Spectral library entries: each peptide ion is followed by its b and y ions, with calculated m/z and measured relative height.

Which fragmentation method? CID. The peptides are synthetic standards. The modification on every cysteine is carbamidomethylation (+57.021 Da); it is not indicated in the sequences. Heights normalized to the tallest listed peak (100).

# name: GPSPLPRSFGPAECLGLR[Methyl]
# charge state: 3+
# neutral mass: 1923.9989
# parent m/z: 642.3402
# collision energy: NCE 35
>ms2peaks
996.526: 3 b10 | 939.505: 2 b9 | 885.970: 18 y16²⁺ | 842.454: 100 y15²⁺ | 832.435: 2 y7 | 812.401: 1 b16²⁺ | 793.927: 7 y14²⁺ | 792.436: 1 b8
783.890: 4 b15²⁺ | 761.397: 4 y6 | 737.385: 58 y13²⁺ | 727.348: 2 b14²⁺ | 632.355: 6 y5 | 610.808: 3 y11²⁺ | 582.812: 5 b12²⁺ | 567.292: 2 y10²⁺
547.293: 1 b11²⁺ | 498.767: 1 b10²⁺ | 493.758: 4 y9²⁺ | 472.324: 3 y4 | 470.256: 1 b9²⁺ | 465.247: 7 y8²⁺ | 452.250: 3 b5 | 359.240: 4 y3
242.114: 6 b3

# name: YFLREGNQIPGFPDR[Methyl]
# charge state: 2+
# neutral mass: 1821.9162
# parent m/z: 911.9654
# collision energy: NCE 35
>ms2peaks
1634.796: 100 b14 | 1422.716: 35 b12 | 1275.648: 11 b11 | 1243.607: 20 y11 | 1218.627: 2 b10 | 1121.574: 72 b9 | 1114.564: 27 y10 | 1057.542: 4 y9
1008.490: 21 b8 | 943.500: 5 y8 | 880.431: 30 b7 | 830.434: 4 y14²⁺ | 817.902: 2 b14²⁺ | 815.441: 13 y7 | 766.388: 4 b6 | 760.388: 2 b13²⁺
756.900: 7 y13²⁺ | 709.367: 11 b5 | 702.357: 78 y6 | 700.357: 5 y12²⁺ | 605.304: 5 y5 | 580.324: 10 b4 | 548.283: 3 y4 | 529.275: 1 y9²⁺
504.749: 1 b8²⁺ | 424.223: 2 b3 | 401.214: 11 y3 | 311.139: 3 b2

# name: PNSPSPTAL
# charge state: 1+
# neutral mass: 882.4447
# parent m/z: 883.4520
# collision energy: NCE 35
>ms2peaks
786.399: 14 y8 | 752.357: 50 b8 | 681.320: 15 b7 | 672.356: 59 y7 | 585.324: 100 y6 | 580.273: 5 b6 | 488.271: 12 y5 | 483.220: 41 b5
401.239: 70 y4 | 396.188: 6 b4 | 299.135: 11 b3

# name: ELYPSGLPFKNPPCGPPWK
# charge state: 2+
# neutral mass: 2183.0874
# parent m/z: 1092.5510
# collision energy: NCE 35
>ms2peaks
1778.905: 8 y16 | 1681.852: 3 y15 | 1657.804: 4 b15 | 1600.783: 3 b14 | 1594.820: 5 y14 | 1537.798: 4 y13 | 1440.752: 1 b13 | 1424.714: 100 y12
1343.699: 2 b12 | 1327.662: 5 y11 | 1246.647: 18 b11 | 1180.593: 9 y10 | 1132.604: 6 b10 | 1052.498: 39 y9 | 1028.030: 5 y18²⁺ | 1019.498: 4 b18²⁺
1004.509: 4 b9 | 971.488: 25 y17²⁺ | 938.455: 86 y8 | 889.956: 98 y16²⁺ | 877.932: 2 b16²⁺ | 841.403: 14 y7 | 829.406: 5 b15²⁺ | 797.914: 5 y14²⁺
769.403: 4 y13²⁺ | 760.388: 19 b7 | 744.350: 4 y6 | 712.861: 13 y12²⁺ | 647.304: 2 b6 | 623.827: 2 b11²⁺ | 590.800: 2 y10²⁺ | 584.319: 8 y5
527.298: 8 y4 | 430.245: 2 y3

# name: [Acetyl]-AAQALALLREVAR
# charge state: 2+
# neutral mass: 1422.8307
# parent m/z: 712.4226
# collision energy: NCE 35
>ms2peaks
1249.726: 100 b12 | 1239.753: 1 y11 | 1178.689: 31 b11 | 1111.695: 8 y10 | 1079.621: 73 b10 | 1040.657: 10 y9 | 950.578: 30 b9 | 927.573: 19 y8
856.536: 12 y7 | 794.477: 4 b8 | 743.452: 13 y6 | 681.393: 12 b7 | 655.899: 11 y12²⁺ | 630.368: 5 y5 | 625.367: 1 b12²⁺ | 620.380: 7 y11²⁺
568.309: 49 b6 | 474.267: 2 y4 | 384.188: 6 b4 | 372.230: 2 y6²⁺

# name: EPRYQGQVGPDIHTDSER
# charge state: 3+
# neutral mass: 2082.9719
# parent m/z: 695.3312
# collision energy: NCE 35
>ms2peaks
1340.659: 4 b12 | 1227.575: 20 b11 | 1225.581: 4 y11 | 1126.512: 24 y10 | 1069.491: 20 y9 | 1015.496: 16 b9 | 972.438: 8 y8 | 958.474: 24 b8
955.437: 16 b17²⁺ | 929.446: 8 y16²⁺ | 859.406: 16 b7 | 857.411: 12 y7 | 851.395: 12 y15²⁺ | 847.400: 16 b15²⁺ | 789.887: 4 b14²⁺ | 769.863: 4 y14²⁺
744.327: 40 y6 | 739.363: 32 b13²⁺ | 731.347: 8 b6 | 677.323: 100 y12²⁺ | 674.326: 20 b5 | 670.833: 12 b12²⁺ | 614.291: 16 b11²⁺ | 613.294: 20 y11²⁺
607.268: 68 y5 | 563.760: 32 y10²⁺ | 556.778: 12 b10²⁺ | 546.267: 8 b4 | 535.249: 24 y9²⁺ | 508.251: 12 b9²⁺ | 506.221: 16 y4 | 486.723: 8 y8²⁺
479.741: 8 b8²⁺ | 430.206: 8 b7²⁺ | 429.209: 48 y7²⁺ | 391.194: 20 y3 | 372.667: 12 y6²⁺ | 366.177: 4 b6²⁺

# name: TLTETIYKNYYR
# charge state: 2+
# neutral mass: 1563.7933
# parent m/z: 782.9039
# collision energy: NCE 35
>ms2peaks
1390.689: 3 b11 | 1350.669: 22 y10 | 1249.621: 15 y9 | 1227.626: 3 b10 | 1120.579: 40 y8 | 1064.562: 4 b9 | 1019.531: 36 y7 | 950.519: 1 b8
906.447: 100 y6 | 822.424: 2 b7 | 743.383: 41 y5 | 732.380: 7 y11²⁺ | 675.838: 90 y10²⁺ | 659.361: 4 b6 | 625.314: 12 y9²⁺ | 615.289: 43 y4
614.316: 2 b10²⁺ | 560.793: 18 y8²⁺ | 546.277: 4 b5 | 510.269: 13 y7²⁺ | 501.246: 10 y3 | 453.727: 3 y6²⁺ | 445.229: 3 b4 | 338.182: 4 y2
316.187: 3 b3

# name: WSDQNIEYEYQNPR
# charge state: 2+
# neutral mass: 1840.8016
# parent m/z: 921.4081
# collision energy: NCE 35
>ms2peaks
1570.645: 29 b12 | 1568.698: 6 y12 | 1456.602: 20 b11 | 1453.671: 5 y11 | 1328.543: 11 b10 | 1325.612: 14 y10 | 1211.569: 24 y9 | 1165.480: 22 b9
1098.485: 100 y8 | 1036.437: 13 b8 | 969.442: 67 y7 | 873.374: 19 b7 | 828.368: 4 y13²⁺ | 806.379: 59 y6 | 784.852: 6 y12²⁺ | 744.331: 42 b6
727.339: 34 y11²⁺ | 677.337: 77 y5 | 663.310: 3 y10²⁺ | 631.247: 10 b5 | 549.746: 2 y8²⁺ | 517.204: 4 b4 | 514.273: 26 y4 | 485.225: 1 y7²⁺
389.146: 5 b3 | 386.215: 27 y3 | 274.119: 3 b2 | 272.172: 10 y2

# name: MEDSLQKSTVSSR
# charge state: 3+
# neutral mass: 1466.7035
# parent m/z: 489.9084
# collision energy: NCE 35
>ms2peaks
832.387: 3 b7 | 764.426: 2 y7 | 704.292: 5 b6 | 668.839: 100 y12²⁺ | 636.331: 8 y6 | 604.318: 82 y11²⁺ | 576.233: 2 b5 | 560.271: 5 b10²⁺
549.299: 8 y5 | 546.804: 19 y10²⁺ | 510.737: 5 b9²⁺ | 503.288: 7 y9²⁺ | 463.149: 2 b4 | 460.213: 4 b8²⁺ | 448.251: 21 y4 | 446.746: 5 y8²⁺
416.697: 3 b7²⁺ | 382.717: 6 y7²⁺ | 376.117: 4 b3 | 349.183: 18 y3 | 318.669: 1 y6²⁺ | 262.151: 4 y2 | 261.090: 15 b2

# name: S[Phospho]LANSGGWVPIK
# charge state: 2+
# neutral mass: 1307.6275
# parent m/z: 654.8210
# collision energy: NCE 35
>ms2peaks
1162.529: 6 b11 | 1049.445: 1 b10 | 1028.552: 9 y10 | 957.515: 36 y9 | 952.392: 17 b9 | 853.324: 4 b8 | 843.472: 23 y8 | 756.440: 28 y7
699.419: 11 y6 | 642.397: 7 y5 | 610.223: 3 b6 | 571.322: 2 y11²⁺ | 553.202: 8 b5 | 514.780: 5 y10²⁺ | 479.261: 2 y9²⁺ | 466.170: 4 b4
456.318: 34 y4 | 357.250: 100 y3 | 352.127: 12 b3 | 281.090: 5 b2 | 260.197: 2 y2

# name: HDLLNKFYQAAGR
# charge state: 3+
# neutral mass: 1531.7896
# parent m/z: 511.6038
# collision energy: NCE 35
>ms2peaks
1031.531: 1 b8 | 868.468: 9 b7 | 812.405: 16 y7 | 721.399: 13 b6 | 698.373: 8 y12²⁺ | 679.846: 2 b12²⁺ | 665.337: 32 y6 | 651.336: 7 b11²⁺
640.859: 8 y11²⁺ | 615.817: 9 b10²⁺ | 593.304: 4 b5 | 584.317: 7 y10²⁺ | 580.298: 19 b9²⁺ | 527.775: 11 y9²⁺ | 516.269: 3 b8²⁺ | 502.273: 100 y5
479.261: 38 b4 | 470.754: 3 y8²⁺ | 434.737: 16 b7²⁺ | 406.706: 7 y7²⁺ | 374.215: 53 y4 | 366.177: 8 b3 | 361.203: 13 b6²⁺ | 333.172: 7 y6²⁺
303.178: 16 y3 | 253.093: 8 b2 | 251.640: 2 y5²⁺ | 232.140: 4 y2 | 175.119: 4 y1

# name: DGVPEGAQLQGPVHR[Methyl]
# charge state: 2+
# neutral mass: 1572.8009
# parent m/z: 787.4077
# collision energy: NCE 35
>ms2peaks
1385.681: 3 b14 | 1302.691: 6 y12 | 1205.639: 1 y11 | 1076.596: 5 y10 | 1052.501: 1 b11 | 1019.574: 2 y9 | 995.479: 3 b10 | 948.537: 5 y8
867.421: 2 b9 | 820.479: 6 y7 | 754.337: 3 b8 | 729.894: 20 y14²⁺ | 707.395: 8 y6 | 701.383: 3 y13²⁺ | 651.849: 100 y12²⁺ | 579.336: 13 y5
538.802: 4 y10²⁺ | 522.315: 3 y4 | 326.194: 2 y2